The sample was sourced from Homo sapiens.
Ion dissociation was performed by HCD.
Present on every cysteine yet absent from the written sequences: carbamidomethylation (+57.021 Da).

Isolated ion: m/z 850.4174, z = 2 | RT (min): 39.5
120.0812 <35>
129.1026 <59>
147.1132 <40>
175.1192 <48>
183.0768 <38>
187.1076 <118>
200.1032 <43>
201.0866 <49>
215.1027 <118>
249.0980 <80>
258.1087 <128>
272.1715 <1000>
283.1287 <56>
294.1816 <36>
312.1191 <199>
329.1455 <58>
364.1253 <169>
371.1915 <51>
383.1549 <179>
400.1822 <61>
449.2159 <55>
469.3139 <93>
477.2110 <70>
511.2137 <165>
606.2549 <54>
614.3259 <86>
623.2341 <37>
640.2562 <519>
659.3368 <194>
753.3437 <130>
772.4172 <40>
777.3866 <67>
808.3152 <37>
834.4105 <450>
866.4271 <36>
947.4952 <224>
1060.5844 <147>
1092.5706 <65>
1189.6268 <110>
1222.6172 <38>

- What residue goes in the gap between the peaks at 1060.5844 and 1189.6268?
  The peaks are 129.0424 apart, matching glutamate (E) with residue mass 129.0426.

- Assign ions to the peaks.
  175.12 [y1], 183.08 [b2], 187.11 [internal VD-CO], 200.10 [internal AQ], 201.09 [internal AE], 215.10 [internal VD], 258.11 [internal QE], 272.17 [y2], 312.12 [b3], 329.15 [internal EAQ], 371.19 [internal QEL], 383.15 [b4], 400.18 [internal AEAQ], 511.21 [b5], 614.33 [y5], 623.23 [b6-NH3], 640.26 [b6], 659.34 [y11 2+], 753.34 [b7], 777.39 [y6], 834.41 [y7], 866.43 [b8], 947.50 [y8], 1060.58 [y9], 1189.63 [y10]

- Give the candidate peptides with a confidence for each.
  [Gln->pyro-Glu]-QAEAQELLGYQVDPR 0.99

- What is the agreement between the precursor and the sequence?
  The m/z should be 850.4179 in theory, so the error is -0.6 ppm.

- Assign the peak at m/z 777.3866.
  The signal at m/z 777.3866 is annotated y6: the last 6 residues (YQVDPR), charge 1+.

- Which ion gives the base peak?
  The peak at m/z 272.1715 is assigned to y2, which represents the last 2 residues (PR), charge 1+.